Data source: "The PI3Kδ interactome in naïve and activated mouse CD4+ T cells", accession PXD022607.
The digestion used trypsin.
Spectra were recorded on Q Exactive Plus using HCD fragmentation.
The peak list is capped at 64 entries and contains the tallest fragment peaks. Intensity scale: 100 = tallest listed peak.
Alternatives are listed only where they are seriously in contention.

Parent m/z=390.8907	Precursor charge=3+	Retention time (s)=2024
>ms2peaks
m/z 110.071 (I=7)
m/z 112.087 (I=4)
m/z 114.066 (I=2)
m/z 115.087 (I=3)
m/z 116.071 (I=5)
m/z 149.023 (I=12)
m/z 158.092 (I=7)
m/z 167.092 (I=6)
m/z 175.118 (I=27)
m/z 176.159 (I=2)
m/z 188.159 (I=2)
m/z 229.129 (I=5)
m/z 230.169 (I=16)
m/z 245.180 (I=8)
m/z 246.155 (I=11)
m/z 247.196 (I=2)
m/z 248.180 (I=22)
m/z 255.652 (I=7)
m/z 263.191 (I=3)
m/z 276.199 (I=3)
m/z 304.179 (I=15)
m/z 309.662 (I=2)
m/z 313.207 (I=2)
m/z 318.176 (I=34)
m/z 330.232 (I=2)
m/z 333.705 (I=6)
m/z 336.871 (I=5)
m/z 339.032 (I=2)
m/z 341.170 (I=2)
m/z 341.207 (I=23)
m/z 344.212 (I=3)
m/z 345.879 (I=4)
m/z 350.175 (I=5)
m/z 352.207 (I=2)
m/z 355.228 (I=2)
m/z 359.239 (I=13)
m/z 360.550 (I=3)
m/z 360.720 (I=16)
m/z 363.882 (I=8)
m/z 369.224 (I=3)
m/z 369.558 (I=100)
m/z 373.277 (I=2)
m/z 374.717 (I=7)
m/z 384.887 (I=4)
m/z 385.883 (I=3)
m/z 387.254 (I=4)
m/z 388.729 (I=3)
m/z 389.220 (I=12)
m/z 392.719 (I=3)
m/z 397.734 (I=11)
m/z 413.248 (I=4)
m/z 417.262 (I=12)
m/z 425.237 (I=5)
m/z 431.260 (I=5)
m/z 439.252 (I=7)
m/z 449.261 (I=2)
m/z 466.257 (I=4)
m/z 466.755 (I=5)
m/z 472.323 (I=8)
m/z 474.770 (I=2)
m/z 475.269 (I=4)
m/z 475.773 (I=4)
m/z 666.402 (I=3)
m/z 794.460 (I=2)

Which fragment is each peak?
| m/z | ion |
|---|---|
| 175.118 | y1 +R |
| 246.155 | y2 +A |
| 359.239 | y3 +I |
| 472.323 | y4 +L |
| 666.402 | y5 +H(+57.02) |
| 333.705 | y5++ |
| 794.460 | y6 +Q |
| 397.734 | y6++ |
| 350.175 | b3++ +(+229.16)-M(+15.99)QH(+57.02) |
| 158.092 | y1-NH3 |
| 229.129 | y2-NH3 |
| 389.220 | y6-NH3++ |
| 341.170 | b3-H2O++ |
| 369.558 | prec-CH4SO+++ |
| 384.887 | prec-H2O+++ |
| 110.071 | imm(H) |
| 112.087 | imm(R-NH3) |
| 230.169 | whole tag |

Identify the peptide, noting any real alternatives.
(+229.16)-M(+15.99)QH(+57.02)LIAR (confidence 90%)

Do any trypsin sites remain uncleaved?
No missed sites.

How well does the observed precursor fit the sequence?
The m/z should be 390.8920 in theory, so the error is -3.4 ppm.

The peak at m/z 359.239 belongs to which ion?
m/z 359.239 corresponds to y3, i.e. the last 3 residues (IAR), charge 1+.

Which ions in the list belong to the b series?
b3.